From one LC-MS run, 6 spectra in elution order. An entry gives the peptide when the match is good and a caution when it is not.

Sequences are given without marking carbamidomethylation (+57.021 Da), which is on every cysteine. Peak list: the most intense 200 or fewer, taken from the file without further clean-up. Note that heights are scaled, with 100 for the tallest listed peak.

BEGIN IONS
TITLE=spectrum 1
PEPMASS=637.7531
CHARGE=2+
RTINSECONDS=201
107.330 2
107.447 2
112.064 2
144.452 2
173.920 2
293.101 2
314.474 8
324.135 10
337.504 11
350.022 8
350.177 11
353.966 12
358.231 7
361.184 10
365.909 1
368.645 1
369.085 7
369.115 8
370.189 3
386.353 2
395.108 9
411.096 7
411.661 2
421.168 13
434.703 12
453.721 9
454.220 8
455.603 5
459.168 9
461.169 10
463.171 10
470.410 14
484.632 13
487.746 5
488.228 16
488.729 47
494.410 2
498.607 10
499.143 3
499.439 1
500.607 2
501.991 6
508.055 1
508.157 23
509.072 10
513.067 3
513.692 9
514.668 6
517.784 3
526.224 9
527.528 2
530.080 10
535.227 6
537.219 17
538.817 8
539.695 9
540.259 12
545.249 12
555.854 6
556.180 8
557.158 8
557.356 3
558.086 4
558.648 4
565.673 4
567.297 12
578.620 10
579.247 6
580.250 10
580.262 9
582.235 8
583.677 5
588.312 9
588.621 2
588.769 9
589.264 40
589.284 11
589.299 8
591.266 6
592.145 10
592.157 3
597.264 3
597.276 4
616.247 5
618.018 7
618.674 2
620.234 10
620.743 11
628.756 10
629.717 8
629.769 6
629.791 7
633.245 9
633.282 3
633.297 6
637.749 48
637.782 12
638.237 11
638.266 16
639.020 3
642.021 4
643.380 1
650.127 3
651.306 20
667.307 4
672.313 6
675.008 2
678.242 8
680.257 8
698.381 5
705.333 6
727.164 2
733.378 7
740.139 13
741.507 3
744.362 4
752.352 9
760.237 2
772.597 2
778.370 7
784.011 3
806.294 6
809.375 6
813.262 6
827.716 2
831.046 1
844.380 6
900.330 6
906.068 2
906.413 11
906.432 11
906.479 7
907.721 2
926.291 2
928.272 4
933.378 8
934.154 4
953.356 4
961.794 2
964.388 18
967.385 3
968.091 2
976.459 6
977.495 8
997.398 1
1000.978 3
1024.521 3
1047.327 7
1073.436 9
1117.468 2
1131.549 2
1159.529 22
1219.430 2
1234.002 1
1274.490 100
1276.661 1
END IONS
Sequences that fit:
- SNS(ph)PGTASSGSSR | 0.99
Modified residues: phosphorylation on S3; Elemental formula: C44H76N17O25P; Precursor mass error: -1.5 ppm; Bonds covered: 6 of 12; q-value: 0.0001; Residues the ladder does not order: S1-N2, S8-R13
Identified fragments: 369.085 (b3); 453.721 (y10++); 454.220 (y10++ isotope); 488.228 (y11-H3PO4++); 526.224 (b6-H3PO4); 537.219 (y11++); 545.249 (y12-H3PO4++); 580.262 (y6); 588.769 (precursor-H3PO4++); 597.264 (b7-H3PO4); 628.756 (precursor-H2O++); 633.297 (y7-H2O); 651.306 (y7); 752.352 (y8); 809.375 (y9); 906.432 (y10); 1073.436 (y11)

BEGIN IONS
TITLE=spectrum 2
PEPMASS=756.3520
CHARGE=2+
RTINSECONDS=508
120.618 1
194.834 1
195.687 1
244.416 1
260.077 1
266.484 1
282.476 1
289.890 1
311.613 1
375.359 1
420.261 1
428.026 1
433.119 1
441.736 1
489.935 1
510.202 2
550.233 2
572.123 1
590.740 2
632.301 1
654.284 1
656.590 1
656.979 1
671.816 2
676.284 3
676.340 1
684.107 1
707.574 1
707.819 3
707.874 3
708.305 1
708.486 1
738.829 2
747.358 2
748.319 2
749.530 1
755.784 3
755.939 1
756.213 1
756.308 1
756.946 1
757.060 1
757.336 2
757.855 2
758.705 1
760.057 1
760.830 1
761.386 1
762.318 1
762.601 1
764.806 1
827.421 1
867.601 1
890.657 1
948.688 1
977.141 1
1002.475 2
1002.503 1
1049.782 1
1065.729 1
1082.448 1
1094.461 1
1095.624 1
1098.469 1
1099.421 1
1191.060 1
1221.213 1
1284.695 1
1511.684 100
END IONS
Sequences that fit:
- VRSS(ph)PSGNTQSSPK | 0.45
- VRS(ph)SPSGNTQSSPK | 0.15
Localization is not certain.
Identified fragments (top candidate): 510.202 (b4); 676.284 (b6-H2O); 761.386 (y7); 1002.475 (y10); 1094.461 (b10); 1511.684 (precursor)

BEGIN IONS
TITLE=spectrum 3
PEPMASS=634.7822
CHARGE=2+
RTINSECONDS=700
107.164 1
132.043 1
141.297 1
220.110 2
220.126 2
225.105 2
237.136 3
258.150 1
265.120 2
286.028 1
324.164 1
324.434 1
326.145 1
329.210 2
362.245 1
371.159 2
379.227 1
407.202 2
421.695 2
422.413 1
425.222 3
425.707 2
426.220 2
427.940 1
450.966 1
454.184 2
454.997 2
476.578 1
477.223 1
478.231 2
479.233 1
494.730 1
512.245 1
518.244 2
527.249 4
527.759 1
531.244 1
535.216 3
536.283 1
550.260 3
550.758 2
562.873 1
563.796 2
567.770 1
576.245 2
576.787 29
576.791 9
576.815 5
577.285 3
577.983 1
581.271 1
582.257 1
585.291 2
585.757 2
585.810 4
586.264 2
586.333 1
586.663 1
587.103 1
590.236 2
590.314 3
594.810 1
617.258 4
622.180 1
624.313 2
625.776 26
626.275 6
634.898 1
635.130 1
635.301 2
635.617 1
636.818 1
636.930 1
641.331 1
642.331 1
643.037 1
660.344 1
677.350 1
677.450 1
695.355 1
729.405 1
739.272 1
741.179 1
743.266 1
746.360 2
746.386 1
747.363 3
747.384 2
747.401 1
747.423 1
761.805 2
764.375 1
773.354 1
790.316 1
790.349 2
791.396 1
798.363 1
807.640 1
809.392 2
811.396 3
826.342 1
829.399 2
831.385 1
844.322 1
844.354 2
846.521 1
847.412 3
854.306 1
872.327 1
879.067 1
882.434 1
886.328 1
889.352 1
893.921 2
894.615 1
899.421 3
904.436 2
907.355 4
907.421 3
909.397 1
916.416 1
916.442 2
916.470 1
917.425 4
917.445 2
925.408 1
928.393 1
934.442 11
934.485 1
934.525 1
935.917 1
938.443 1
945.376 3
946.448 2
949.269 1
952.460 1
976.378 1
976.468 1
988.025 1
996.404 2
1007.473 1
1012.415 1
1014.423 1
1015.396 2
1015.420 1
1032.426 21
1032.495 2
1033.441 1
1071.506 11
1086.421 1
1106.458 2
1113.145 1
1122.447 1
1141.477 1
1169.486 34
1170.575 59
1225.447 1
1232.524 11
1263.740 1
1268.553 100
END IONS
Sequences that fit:
- VHSTS(ph)SLDSQK | 0.35
- VHSTSS(ph)LDSQK | 0.30
- VHST(ph)SSLDSQK | 0.20
- VHS(ph)TSSLDSQK | 0.10
Localization is not certain.
Identified fragments (top candidate): 237.136 (b2); 258.150 (y2-NH3); 324.164 (b3); 326.145 (internal HST); 407.202 (b4-H2O); 425.222 (b4); 454.184 (b8++); 477.223 (y4); 576.245 (y10-H2O++); 581.271 (b6-H3PO4); 590.314 (y5); 625.776 (precursor-H2O++); 626.275 (precursor-H2O++ isotope); 677.350 (y6); 746.360 (y7-H3PO4); 809.392 (b8-H3PO4); 826.342 (y7-H2O); 844.354 (y7); 847.412 (y8-H3PO4); 889.352 (b8-H2O); 907.355 (b8); 934.442 (y9-H3PO4); 945.376 (y8); 976.378 (b9-H2O); 1014.423 (y9-H2O); 1015.396 (y9-NH3); 1015.420 (y9-H2O isotope); 1032.426 (y9); 1071.506 (y10-H3PO4); 1122.447 (b10); 1169.486 (y10); 1268.553 (precursor)

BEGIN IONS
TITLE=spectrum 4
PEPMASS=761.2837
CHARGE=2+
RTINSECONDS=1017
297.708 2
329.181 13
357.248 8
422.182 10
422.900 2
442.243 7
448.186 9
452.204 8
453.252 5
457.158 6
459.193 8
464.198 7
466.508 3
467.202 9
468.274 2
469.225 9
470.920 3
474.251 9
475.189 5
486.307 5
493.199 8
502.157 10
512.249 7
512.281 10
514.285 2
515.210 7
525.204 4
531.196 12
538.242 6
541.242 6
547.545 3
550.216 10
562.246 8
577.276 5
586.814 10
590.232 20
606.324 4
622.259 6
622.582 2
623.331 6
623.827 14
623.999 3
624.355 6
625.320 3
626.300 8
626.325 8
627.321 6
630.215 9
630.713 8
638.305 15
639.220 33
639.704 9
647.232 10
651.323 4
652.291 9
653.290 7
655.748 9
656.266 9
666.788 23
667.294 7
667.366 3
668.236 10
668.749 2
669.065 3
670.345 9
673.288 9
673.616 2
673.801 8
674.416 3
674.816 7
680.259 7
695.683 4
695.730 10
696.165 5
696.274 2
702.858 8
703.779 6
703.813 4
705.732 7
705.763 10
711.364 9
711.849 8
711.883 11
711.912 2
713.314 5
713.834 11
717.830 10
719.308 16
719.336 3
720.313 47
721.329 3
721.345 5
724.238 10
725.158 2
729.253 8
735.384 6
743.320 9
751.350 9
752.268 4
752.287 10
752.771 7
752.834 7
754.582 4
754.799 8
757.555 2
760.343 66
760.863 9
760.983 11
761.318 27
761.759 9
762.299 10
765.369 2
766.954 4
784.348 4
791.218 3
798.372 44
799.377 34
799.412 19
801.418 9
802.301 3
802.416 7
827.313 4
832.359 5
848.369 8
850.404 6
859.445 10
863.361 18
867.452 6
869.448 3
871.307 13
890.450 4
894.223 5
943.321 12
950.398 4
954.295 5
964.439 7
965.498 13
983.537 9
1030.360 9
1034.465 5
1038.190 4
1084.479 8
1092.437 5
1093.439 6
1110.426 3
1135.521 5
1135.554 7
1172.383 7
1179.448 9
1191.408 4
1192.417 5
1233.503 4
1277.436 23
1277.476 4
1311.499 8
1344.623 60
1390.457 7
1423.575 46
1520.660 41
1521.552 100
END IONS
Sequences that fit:
- IMSCS(ph)PDTQCSR | 0.85
Modified residues: phosphorylation on S5; Elemental formula: C54H93N18O25PS3; Precursor mass error: +4.6 ppm; Bonds covered: 4 of 11; Residues the ladder does not order: I1-M2, S3-C4, P6-Q9, C10-R12
Identified fragments: 422.182 (y3); 590.232 (y10-H3PO4++); 630.215 (y10-H2O++); 630.713 (y10-H2O++ isotope); 639.220 (y10++); 655.748 (y11-H3PO4++); 695.730 (y11-H2O++); 752.287 (precursor-H2O++); 752.771 (precursor-NH3++); 863.361 (y7); 954.295 (b8-H2O); 1030.360 (y8); 1092.437 (y9-H3PO4); 1093.439 (y9-H3PO4 isotope); 1172.383 (y9-H2O); 1179.448 (y10-H3PO4); 1277.436 (y10); 1390.457 (y11-H2O); 1521.552 (precursor)

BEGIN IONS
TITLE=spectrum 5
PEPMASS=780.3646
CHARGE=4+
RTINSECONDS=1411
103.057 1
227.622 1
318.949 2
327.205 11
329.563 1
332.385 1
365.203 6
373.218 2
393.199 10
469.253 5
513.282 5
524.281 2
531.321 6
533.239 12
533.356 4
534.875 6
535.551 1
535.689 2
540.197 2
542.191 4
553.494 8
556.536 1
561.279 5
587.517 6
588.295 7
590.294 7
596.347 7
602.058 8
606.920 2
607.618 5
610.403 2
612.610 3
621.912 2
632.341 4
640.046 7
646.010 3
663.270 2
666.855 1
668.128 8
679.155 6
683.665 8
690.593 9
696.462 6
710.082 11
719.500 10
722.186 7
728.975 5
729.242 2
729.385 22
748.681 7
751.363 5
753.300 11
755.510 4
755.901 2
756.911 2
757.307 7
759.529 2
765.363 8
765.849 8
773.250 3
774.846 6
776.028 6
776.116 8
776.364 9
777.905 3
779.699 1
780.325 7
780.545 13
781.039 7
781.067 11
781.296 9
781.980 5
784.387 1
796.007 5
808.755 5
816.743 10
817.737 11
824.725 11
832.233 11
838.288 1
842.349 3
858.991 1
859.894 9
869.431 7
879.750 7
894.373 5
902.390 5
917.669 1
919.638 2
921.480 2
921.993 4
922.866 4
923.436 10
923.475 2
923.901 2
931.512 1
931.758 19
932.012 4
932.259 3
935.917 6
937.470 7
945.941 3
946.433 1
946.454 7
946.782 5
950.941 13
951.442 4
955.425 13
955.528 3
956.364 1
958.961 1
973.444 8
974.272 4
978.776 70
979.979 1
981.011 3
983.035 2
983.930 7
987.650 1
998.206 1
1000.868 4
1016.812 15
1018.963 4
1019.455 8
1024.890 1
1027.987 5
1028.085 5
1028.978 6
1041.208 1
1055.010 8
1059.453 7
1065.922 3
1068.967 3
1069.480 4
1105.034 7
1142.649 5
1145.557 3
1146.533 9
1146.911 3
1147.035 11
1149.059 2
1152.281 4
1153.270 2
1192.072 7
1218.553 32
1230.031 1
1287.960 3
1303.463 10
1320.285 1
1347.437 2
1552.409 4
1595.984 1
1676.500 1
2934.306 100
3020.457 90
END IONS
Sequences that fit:
- ALAAGADS(ph)PKTEEARPSPAPGPGT(ph)PTGTPTR | 0.70
- ALAAGADSPKTEEARPS(ph)PAPGPGT(ph)PTGTPTR | 0.15
Localization is not certain.
Identified fragments (top candidate): 327.205 (b4); 365.203 (y7++); 373.218 (y3); 513.282 (y5-H2O); 632.341 (y6); 729.385 (y7); 765.849 (b15-H2O++); 774.846 (b15++); 776.116 (precursor-NH3++++); 776.364 (precursor-NH3++++ isotope); 869.431 (y9-H3PO4); 950.941 (b19++); 951.442 (b19++ isotope); 955.425 (y19-NH3++); 978.776 (y29+++); 1018.963 (b21-H2O++); 1019.455 (b21-NH3++); 1027.987 (b21++); 1105.034 (b23++); 1146.533 (b24-H3PO4++); 1147.035 (b24-H3PO4++ isotope); 1218.553 (y12); 2934.306 (y29)

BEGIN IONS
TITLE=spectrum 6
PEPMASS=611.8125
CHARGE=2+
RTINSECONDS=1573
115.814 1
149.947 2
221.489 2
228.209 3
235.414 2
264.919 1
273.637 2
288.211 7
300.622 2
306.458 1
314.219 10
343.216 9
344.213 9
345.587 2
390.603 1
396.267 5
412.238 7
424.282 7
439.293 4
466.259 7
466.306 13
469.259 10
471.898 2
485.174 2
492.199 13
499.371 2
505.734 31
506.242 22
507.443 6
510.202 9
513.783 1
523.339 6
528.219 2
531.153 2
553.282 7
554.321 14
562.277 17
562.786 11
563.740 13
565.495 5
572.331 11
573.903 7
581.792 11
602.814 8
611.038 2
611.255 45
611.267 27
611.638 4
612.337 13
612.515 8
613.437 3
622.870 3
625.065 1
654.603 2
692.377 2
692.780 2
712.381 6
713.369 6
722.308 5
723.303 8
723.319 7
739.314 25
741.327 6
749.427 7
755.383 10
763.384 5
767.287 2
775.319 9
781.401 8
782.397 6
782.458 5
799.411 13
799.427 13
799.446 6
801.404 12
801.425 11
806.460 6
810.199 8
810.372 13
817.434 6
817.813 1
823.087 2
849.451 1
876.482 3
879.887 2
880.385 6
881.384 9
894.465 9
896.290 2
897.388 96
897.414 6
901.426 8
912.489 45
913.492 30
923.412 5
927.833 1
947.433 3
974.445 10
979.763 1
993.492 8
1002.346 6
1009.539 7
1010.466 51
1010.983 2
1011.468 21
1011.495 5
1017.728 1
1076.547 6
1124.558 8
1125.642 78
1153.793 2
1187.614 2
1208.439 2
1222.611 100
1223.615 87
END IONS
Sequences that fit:
- VLLSAQTS(ph)PAR | 0.99
Modified residues: phosphorylation on S8; Elemental formula: C49H88N15O19P; Precursor mass error: -1.1 ppm; Bonds covered: 6 of 10; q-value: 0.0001; Residues the ladder does not order: S4-A5, Q6-T7, P9-R11
Identified fragments: 343.216 (y3); 412.238 (y4-H3PO4); 466.306 (b5-H2O); 492.199 (y4-H2O); 505.734 (y9++); 510.202 (y4); 553.282 (y10-H2O++); 562.277 (y10++); 602.814 (precursor-H2O++); 712.381 (y7-H3PO4); 739.314 (y6); 799.411 (y8-H3PO4); 897.388 (y8); 912.489 (y9-H3PO4); 913.492 (y9-H3PO4 isotope); 1010.466 (y9); 1011.468 (y9 isotope); 1222.611 (precursor); 1223.615 (precursor isotope)

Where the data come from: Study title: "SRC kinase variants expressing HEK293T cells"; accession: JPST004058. Organism of origin: Homo sapiens. The sample: strain: HEK293T; material: cell lysate; extract: TiO2 phosphopeptide enrichment. The protease here was trypsin.